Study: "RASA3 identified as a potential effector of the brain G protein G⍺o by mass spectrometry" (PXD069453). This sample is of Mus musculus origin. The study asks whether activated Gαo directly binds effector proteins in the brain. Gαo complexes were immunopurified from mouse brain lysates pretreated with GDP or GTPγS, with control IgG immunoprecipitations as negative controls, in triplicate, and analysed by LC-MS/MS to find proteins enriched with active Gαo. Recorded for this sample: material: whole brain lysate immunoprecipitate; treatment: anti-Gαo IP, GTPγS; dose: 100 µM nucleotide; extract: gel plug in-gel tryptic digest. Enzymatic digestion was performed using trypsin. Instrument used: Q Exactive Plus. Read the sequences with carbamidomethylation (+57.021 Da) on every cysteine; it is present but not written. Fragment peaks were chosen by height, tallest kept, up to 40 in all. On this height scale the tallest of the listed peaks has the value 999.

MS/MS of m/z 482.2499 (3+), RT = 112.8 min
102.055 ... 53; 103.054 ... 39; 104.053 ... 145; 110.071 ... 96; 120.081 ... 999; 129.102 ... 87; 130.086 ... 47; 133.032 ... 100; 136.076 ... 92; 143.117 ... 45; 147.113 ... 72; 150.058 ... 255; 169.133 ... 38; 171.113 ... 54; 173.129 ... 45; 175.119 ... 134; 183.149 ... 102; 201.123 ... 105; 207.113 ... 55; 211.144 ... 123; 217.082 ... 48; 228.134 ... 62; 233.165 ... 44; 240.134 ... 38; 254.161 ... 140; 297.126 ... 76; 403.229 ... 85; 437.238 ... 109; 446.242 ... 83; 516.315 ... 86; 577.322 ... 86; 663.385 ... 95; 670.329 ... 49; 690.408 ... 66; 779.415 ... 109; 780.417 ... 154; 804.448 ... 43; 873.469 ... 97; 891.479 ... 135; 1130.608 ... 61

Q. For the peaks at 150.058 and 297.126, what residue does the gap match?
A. Observed difference: 147.068. Matching residue: phenylalanine (F). Residue mass: 147.068.

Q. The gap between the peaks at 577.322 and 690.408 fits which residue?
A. The gap is 113.086, which matches leucine or isoleucine (L/I), residue mass 113.084.

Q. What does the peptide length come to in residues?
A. A total of 14 residues.

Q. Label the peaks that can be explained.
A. 104.053 Imm-M; 110.071 Imm-H; 120.081 Imm-F; 143.117 int(IG-CO); 150.058 y1; 171.113 int(IG); 173.129 int(SL-CO); 201.123 int(SL); 228.134 int(IGG); 254.161 b2; 297.126 y2; 437.238 b9-H2O^2+; 446.242 b9^2+; 577.322 b5; 690.408 b6; 804.448 b8; 873.469 b9-H2O; 891.479 b9; 1130.608 b12-H2O

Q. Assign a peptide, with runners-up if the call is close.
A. RPHSVIGGSLGSFM
Probability: 0.99

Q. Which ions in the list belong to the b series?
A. b2, b5, b6, b8 and b9.

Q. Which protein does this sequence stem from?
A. Cyclin-dependent kinase 17 (Cdk17, Q8K0D0), residues 72 to 85.